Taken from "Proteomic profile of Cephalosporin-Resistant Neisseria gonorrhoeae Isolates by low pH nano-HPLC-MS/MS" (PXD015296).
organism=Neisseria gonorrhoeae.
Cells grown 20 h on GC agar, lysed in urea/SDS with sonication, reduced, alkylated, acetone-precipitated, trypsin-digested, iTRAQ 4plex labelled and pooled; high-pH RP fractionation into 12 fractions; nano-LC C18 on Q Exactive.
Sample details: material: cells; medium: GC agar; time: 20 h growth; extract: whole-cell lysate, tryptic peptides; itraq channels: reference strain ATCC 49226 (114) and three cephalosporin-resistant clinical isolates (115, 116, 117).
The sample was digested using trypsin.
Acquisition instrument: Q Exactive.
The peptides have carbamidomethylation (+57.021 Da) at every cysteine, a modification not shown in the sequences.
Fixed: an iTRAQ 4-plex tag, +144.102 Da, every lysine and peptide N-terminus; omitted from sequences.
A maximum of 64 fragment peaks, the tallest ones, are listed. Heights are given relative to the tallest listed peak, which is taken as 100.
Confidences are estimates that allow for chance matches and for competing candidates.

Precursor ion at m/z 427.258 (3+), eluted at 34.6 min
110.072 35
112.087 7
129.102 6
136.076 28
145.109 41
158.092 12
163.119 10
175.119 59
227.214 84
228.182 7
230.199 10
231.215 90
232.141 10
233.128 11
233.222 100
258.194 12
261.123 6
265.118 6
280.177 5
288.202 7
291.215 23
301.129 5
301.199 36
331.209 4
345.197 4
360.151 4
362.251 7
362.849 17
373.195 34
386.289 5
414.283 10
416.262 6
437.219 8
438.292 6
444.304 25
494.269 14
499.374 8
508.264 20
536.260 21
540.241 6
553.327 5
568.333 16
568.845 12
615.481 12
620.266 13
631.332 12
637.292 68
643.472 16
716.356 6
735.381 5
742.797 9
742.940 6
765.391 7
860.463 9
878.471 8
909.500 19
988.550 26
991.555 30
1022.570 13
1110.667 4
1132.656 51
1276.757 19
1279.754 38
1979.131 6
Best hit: LLKPYSDR
ID confidence: 0.99
Modified residues: only the fixed ones | Monoisotopic mass: 1278.7540 Da | Neutral mass: 1278.752 Da | Order not shown by the fragments: Y5-D7
Interpreted peaks: {"112.09": "immonium R-NH3", "136.08": "immonium Y", "145.11": "whole tag", "158.09": "y1-NH3", "175.12": "y1", "230.20": "a1", "258.19": "b1", "360.15": "y3-NH3", "362.25": "b4-NH3^2", "540.24": "y4", "553.33": "b7^2", "615.48": "a3", "620.27": "y5-NH3", "637.29": "y5", "643.47": "b3", "909.50": "y6", "1022.57": "y7", "1279.75": "prec"}